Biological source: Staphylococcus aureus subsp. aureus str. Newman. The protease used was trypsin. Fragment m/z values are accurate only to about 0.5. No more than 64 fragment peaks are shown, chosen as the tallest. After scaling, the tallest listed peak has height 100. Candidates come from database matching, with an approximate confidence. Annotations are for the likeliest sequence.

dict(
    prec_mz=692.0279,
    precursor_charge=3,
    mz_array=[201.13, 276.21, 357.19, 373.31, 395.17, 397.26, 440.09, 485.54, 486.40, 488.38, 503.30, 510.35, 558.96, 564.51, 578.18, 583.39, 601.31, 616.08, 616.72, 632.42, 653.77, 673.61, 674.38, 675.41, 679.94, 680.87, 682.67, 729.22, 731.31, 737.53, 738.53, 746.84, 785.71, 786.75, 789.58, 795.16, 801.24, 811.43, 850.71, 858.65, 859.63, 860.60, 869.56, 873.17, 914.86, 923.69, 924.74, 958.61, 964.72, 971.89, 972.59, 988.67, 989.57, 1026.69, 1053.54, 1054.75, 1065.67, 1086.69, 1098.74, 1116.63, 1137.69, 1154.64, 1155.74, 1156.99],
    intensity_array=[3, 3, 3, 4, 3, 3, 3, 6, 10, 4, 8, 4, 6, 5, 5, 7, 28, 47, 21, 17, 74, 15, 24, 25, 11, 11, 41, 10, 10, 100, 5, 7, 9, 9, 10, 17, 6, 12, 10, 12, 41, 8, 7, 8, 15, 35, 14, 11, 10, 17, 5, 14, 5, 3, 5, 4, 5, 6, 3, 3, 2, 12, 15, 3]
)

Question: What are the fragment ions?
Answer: a2 201.13, y2 276.21, b3 357.19, y4 503.30, y9^2 558.96, b5-H2O 583.39, b5 601.31, y15^3 616.08, y5 632.42, y16^3 653.77, y11-H2O^2 679.94, y6 731.31, y12^2 737.53, y13^2 795.16, b7 811.43, y14-H2O^2 850.71, y14^2 859.63, y15^2 923.69, b8 958.61, b16^2 964.72, y8 988.67, y8 M+1 989.57, b9 1086.69, y9 1116.63

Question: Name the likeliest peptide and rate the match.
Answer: DLKEDPIFKQEVENLEK, probability 0.99

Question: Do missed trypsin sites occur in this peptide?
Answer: The number of missed sites is 2: after K3 and K9.